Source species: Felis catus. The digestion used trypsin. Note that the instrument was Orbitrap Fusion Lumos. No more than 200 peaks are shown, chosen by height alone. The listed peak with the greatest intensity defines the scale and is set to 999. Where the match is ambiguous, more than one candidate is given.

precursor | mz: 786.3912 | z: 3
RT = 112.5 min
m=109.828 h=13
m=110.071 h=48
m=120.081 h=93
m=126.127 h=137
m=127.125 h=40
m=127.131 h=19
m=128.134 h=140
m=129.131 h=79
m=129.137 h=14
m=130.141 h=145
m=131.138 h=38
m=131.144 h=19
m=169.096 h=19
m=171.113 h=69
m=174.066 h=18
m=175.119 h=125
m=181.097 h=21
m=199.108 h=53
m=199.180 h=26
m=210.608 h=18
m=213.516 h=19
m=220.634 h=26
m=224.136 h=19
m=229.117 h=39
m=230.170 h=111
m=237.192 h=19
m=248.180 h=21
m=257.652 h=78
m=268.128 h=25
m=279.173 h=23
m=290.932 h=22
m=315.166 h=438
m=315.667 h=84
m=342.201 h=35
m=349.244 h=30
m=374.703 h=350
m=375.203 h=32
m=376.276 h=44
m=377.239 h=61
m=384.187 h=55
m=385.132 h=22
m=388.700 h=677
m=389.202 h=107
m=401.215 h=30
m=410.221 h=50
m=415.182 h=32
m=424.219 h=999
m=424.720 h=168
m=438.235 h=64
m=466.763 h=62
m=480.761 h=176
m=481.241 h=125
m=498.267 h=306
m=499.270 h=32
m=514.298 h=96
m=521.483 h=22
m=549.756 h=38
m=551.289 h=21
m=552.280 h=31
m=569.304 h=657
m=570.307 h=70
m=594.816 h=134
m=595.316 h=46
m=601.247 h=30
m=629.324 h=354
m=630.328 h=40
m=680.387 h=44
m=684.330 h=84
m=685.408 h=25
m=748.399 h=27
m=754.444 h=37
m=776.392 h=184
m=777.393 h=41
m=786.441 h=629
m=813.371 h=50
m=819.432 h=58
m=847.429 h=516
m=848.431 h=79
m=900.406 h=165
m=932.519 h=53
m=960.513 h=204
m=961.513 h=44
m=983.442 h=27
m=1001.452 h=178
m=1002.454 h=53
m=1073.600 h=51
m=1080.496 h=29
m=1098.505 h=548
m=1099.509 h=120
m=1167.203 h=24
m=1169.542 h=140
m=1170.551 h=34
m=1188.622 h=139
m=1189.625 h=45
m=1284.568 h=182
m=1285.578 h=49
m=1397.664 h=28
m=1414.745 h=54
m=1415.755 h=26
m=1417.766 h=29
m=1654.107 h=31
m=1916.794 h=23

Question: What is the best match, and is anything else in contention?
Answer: [TMT6plex]-FHDFALIDAPTSEDAPPER (confidence 99%)

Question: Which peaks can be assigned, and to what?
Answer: 424.219 -> b5^2+ | 388.700 -> b4^2+ | 569.304 -> y5 | 1098.505 -> y10 | 847.429 -> b5 | 315.166 -> b3^2+ | 629.324 -> b3 | 498.267 -> y4 | 960.513 -> b6 | 776.392 -> b4 | 1284.568 -> y12 | 1001.452 -> y9 | 480.761 -> b6^2+ | 424.720 -> b5^2+ 13C | 900.406 -> y8 | 130.141 -> tag reporter | 1169.542 -> y11 | 128.134 -> tag reporter | 1188.622 -> b8 | 126.127 -> tag reporter | 594.816 -> b8^2+ | 481.241 -> y4-NH3 | 175.119 -> y1 | 1099.509 -> y10 13C | 230.170 -> tag ion | 389.202 -> b4^2+ 13C | 514.298 -> b2 | 120.081 -> F immonium | 315.667 -> b3^2+ 13C | 684.330 -> y6 | 129.131 -> tag reporter | 848.431 -> b5 13C | 257.652 -> b2^2+ | 570.307 -> y5 13C | 171.113 -> internal PT-CO | 377.239 -> b1 | 819.432 -> a5 | 384.187 -> y3-NH3 | 199.108 -> internal PT | 1002.454 -> y9 13C | 932.519 -> a6 | 1073.600 -> b7 | 813.371 -> y7 | 1285.578 -> y12 13C | 110.071 -> H immonium | 595.316 -> b8^2+ 13C | 1189.625 -> b8 13C | 961.513 -> b6 13C | 777.393 -> b4 13C | 630.328 -> b3 13C | 127.125 -> tag reporter | 229.117 -> internal ID | 131.138 -> tag reporter | 549.756 -> y10^2+ | 342.201 -> internal LID | 1170.551 -> y11 13C | 415.182 -> internal PTSE | 499.270 -> y4 13C | 552.280 -> y5-NH3 | 401.215 -> y3 | 349.244 -> a1 | 601.247 -> internal PTSEDA | 1080.496 -> y10-H2O | 1397.664 -> y13 | 983.442 -> y9-H2O | 748.399 -> a4 | 181.097 -> internal PT-H2O | 551.289 -> y5-H2O | 131.144 -> tag reporter | 127.131 -> tag reporter | 169.096 -> internal AP | 129.137 -> tag reporter

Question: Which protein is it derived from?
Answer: Barttin CLCNK type accessory subunit beta (BSND, A0ABI7ZR43), residues 236 to 254.

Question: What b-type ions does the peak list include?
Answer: b1, b2, b3, b4, b5, b6, b7 and b8.